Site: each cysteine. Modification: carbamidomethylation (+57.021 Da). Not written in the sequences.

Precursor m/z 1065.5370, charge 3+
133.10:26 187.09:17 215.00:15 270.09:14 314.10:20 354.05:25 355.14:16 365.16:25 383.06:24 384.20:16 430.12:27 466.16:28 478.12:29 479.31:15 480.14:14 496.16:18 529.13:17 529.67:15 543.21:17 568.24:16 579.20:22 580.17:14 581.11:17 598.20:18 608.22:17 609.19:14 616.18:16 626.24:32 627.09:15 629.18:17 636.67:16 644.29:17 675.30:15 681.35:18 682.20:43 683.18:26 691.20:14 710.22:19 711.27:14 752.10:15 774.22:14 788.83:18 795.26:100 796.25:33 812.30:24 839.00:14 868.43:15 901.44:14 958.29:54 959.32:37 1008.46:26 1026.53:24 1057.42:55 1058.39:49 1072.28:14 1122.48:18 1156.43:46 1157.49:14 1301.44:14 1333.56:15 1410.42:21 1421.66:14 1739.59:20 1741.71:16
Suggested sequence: THDVDNLYVVDSSFFPSSSAITPALTIIAN
Certainty: 0.90
Other candidates: none in contention
Molecular formula: C144H220N34O48
Calculated mass: 3193.5819 Da
Mass error: +2.3 ppm
Protein: Glucose-methanol-choline oxidoreductase (Tery_0275, Q119R7)
Location: 465-494
Precursor neutral mass: 3193.589 Da
Explained peaks: 133.10 y1, 354.05 b3, 430.12 y4, 529.13 b9^2, 568.24 b5, 579.20 b10^2, 636.67 b11^2, 644.29 y6, 682.20 b6, 795.26 b7, 796.25 b7+i, 812.30 y8, 958.29 b8, 959.32 b8+i, 1008.46 y10-H2O, 1026.53 y10, 1057.42 b9, 1156.43 b10, 1157.49 b10+i, 1739.59 b15

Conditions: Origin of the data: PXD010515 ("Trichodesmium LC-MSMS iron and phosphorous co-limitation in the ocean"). organism=Trichodesmium erythraeum IMS101. Sample conditions: strain: IMS101. Proteolysis: trypsin. Acquisition instrument: Orbitrap Fusion. Fragment m/z values are accurate only to about 0.5.